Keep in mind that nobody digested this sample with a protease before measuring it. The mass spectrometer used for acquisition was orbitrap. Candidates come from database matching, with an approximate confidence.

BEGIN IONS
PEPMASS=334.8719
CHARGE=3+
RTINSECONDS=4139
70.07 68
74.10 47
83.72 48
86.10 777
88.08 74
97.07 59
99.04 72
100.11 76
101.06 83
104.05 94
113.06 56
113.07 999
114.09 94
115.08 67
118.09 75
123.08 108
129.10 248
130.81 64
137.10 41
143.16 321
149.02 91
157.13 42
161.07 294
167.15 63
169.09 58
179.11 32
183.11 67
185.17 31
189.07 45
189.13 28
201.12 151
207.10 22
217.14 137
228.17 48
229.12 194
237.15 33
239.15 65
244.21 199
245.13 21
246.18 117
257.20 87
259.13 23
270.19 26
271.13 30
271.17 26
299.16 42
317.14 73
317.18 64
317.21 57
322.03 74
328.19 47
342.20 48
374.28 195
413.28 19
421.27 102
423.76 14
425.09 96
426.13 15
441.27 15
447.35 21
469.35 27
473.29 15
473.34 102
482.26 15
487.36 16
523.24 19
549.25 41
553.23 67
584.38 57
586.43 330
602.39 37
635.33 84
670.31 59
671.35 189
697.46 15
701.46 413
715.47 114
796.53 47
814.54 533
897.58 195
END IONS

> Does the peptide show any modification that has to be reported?
No, nothing to report.

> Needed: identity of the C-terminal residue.
It is valine (V).

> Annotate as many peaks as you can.
118.09 → y1 +V
246.18 → y2 +K
374.28 → y3 +K
473.34 → y4 +V
586.43 → y5 +L
701.46 → y6 +D
814.54 → y7 +L
473.29 → y8 2+ +M
189.07 → b2 +GM
228.17 → y2-H2O
796.53 → y7-H2O
161.07 → a2
328.19 → internal-DLV
342.20 → internal-LDL
441.27 → internal-LDLV
469.35 → internal-LVKK
86.10 → immonium L/I
104.05 → immonium M

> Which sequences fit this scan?
GMLDLVKKV (confidence 99%)